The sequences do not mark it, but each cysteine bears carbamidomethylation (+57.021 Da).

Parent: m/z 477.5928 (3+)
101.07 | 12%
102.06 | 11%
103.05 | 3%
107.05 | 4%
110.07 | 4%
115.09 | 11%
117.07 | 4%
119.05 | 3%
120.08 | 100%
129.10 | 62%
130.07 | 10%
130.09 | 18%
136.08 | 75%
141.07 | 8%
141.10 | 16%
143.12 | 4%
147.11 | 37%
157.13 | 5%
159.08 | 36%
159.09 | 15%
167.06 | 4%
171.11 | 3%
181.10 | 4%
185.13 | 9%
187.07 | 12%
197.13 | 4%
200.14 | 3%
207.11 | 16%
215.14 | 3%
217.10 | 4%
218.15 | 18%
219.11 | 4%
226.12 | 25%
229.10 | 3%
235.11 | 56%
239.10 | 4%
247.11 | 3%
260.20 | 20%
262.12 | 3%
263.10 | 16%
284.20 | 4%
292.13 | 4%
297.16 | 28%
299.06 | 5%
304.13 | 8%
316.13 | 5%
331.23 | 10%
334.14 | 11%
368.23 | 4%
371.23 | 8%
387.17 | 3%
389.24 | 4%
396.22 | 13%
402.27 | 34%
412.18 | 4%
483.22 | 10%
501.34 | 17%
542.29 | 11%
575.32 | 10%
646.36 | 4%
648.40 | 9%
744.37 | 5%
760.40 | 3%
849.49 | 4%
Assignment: DAPQAVSNFVALAK [high, 99%]
Mods: none | Calculated mass: 1429.7565 Da | Mass error: +0.0 ppm | Explained intensity: 49% | Cleavages seen: 10 of 13 | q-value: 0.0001 | Order not fixed by the main ion series: D1-A2, P3-Q4, S7-N8
Interpreted peaks:
147.11	y1
218.15	y2
331.23	y3
402.27	y4
501.34	y5
648.40	y6
849.49	y8
187.07	b2
412.18	b4
483.22	b5
129.10	y1-H2O
130.09	y1-NH3
200.14	y2-H2O
159.08	a2
284.20	internal-VAL
297.16	internal-APQ
396.22	internal-PQAV
101.07	imm Q
120.08	imm F
Looks chimeric with: DFAYTANAWELK, 3+, precursor 476.90. Ions: y2 260.20, b2 263.10, b3 334.14, y3 389.24, y4 575.32, y5 646.36, y6 760.40

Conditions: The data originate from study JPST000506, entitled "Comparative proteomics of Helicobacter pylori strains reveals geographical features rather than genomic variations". Recorded for this sample: organism: Helicobacter pylori. The peptides come from proteins digested with trypsin.